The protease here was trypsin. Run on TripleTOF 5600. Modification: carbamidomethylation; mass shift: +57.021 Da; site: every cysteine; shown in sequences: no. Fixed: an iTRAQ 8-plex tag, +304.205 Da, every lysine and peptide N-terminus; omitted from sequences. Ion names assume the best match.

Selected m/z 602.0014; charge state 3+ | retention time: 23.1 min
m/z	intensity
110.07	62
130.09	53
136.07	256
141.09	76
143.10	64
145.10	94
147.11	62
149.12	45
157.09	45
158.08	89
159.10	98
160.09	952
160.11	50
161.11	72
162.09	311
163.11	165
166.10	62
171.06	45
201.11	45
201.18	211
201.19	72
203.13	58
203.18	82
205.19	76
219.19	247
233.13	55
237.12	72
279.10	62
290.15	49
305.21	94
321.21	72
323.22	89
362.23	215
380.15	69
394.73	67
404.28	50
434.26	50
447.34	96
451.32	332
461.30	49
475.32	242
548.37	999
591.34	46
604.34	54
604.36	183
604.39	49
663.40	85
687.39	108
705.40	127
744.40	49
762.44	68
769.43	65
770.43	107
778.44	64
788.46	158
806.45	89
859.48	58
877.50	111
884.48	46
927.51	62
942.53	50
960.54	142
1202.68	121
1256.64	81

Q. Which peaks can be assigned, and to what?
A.
| m/z | ion |
|---|---|
| 136.07 | immonium Y |
| 279.10 | int. YD |
| 305.21 | cleaved tag |
| 362.23 | b1 |
| 380.15 | int. TYD |
| 451.32 | y1 |
| 475.32 | b2 |
| 548.37 | y2 |
| 604.36 | b3 |
| 663.40 | y3 |
| 687.39 | b4-H2O |
| 705.40 | b4 |
| 788.46 | b5-H2O |
| 806.45 | b5 |
| 859.48 | b6-H2O |
| 877.50 | b6 |
| 927.51 | y5 |
| 960.54 | b7-H2O |
| 1256.64 | b9 |

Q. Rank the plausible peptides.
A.
1. GLETTATYDPK (very strong, 99%)

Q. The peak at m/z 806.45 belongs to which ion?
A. m/z 806.45 is b5: the first 5 residues (GLETT), charge 1+.

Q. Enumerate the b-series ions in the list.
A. b1, b2, b3, b4, b5, b6 and b9.

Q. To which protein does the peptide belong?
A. Peroxisomal acyl-coenzyme A oxidase 1 (Acox1, Q9R0H0), residues 149 to 159 (not unique: other genes encoding it, 2).

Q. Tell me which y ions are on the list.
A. y1, y2, y3 and y5.